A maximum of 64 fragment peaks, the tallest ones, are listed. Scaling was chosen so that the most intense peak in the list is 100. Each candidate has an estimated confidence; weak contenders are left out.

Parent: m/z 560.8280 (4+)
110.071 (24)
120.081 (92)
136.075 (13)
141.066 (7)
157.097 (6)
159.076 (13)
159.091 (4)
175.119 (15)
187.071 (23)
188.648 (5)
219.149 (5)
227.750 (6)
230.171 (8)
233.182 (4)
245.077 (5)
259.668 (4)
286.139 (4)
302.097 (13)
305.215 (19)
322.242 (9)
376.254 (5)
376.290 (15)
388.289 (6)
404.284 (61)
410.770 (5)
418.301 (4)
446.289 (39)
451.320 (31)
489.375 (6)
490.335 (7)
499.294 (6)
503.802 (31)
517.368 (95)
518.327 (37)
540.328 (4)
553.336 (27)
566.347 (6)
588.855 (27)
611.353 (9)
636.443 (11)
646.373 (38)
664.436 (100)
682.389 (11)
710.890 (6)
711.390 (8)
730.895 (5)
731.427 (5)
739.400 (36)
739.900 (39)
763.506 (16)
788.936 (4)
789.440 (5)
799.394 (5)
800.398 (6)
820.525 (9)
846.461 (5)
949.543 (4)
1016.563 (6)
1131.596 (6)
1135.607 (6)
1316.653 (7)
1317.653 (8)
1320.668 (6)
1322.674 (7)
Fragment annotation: 451.32 (y1+ +K(+304.21)), 410.77 (y5++), 446.29 (y6++ +A), 503.80 (y7++ +D), 553.34 (y8++ +V), 588.86 (y9++ +A), 646.37 (y10++ +D), 710.89 (y11++ +E), 739.40 (y12++ +G), 788.94 (y13++ +V), 404.28 (b1+ +(+304.21)-V), 517.37 (b2+ +I), 664.44 (b3+ +F), 763.51 (b4+ +V), 820.53 (b5+ +G), 376.29 (a1+), 489.38 (a2+), 636.44 (a3+), 157.10 (VG internal), 159.08 (GE-CO internal), 187.07 (GE internal), 245.08 (ED internal), 286.14 (VGE internal), 302.10 (GED internal), 120.08 (F immonium), 305.22 (whole tag), 711.39 (y11++ 13C), 739.90 (y12++ 13C), 789.44 (y13++ 13C)
Likeliest peptide: (+304.21)-VIFVGEDAVDAGGVRK(+304.21) - 0.99
Modifications: a TMTpro tag on the N-terminus and a TMTpro tag on K16 | Formula: C88[13C]14H168N22[15N]4O29 | Precursor error: +0.3 ppm | Cleavages seen: 12 of 15 | Source protein: Probable E3 ubiquitin-protein ligase HERC4 (HERC4, Q5GLZ8) | Position in protein: 740-755 | Precursor neutral mass: 2239.283 Da | Order not shown by the fragments: G12-R15

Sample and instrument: Sampled organism(s): Homo sapiens. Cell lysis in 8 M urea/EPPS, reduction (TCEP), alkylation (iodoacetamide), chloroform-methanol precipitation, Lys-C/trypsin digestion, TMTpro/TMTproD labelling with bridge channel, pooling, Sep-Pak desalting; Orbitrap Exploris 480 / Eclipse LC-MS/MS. Enzyme used for proteolysis: trypsin. MS/MS fragmentation: HCD.